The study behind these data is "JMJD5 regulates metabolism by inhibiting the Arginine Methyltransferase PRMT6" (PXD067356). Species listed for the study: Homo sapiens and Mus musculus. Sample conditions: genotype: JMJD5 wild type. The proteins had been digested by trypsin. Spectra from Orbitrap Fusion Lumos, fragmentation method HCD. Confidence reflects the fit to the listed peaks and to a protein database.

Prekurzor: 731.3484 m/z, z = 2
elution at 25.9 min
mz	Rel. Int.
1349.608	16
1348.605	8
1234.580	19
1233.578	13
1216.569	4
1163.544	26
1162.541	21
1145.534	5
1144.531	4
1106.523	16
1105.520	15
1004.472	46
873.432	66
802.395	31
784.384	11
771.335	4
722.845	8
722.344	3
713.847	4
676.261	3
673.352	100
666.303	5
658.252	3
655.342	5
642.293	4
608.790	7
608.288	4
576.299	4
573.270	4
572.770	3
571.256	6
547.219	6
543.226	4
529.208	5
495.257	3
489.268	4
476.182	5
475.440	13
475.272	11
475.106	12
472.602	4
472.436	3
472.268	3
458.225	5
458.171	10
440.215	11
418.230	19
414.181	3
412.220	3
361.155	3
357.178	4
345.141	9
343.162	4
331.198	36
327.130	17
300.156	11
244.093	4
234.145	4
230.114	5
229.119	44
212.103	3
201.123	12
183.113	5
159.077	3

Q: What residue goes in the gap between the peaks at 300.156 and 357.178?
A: A difference of 57.022 is observed; it matches glycine (G), residue mass 57.021.

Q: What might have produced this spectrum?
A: IDAGTMAEPSASPSK
Reliability: 99%

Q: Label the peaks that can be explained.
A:
y2	234.145
y3	331.198
y4	418.230
y5	489.268
y6	576.299
y7	673.352
y8	802.395
y9	873.432
y10	1004.472
y11	1105.520
y12	1162.541
y13	1233.578
y14	1348.605
b2	229.119
b3	300.156
b4	357.178
b5	458.225
y7-18	655.342
y8-18	784.384
y12-18	1144.531
y12-18^2	572.770
y13-18^2	608.288
b5-18	440.215
b6-18	571.256
b7-18	642.293
b8-18	771.335
a2	201.123
precursor-18^2	722.344
internal GT	159.077
internal AGT-18	212.103
internal AGT	230.114
internal DAG	244.093
internal PSAS	343.162
internal DAGT	345.141
internal AGTM	361.155
y12-18^2 isotope	573.270
y11 isotope	1106.523
y12-18 isotope	1145.534
y12 isotope	1163.544
y13 isotope	1234.580

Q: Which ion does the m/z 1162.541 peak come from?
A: m/z 1162.541 is identified as y12, representing the last 12 residues (GTMAEPSASPSK), charge 1+.

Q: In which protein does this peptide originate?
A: Uncharacterized protein C9orf40 (C9orf40, Q8IXQ3, Homo sapiens), residues 58 to 72.

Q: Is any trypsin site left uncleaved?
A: None.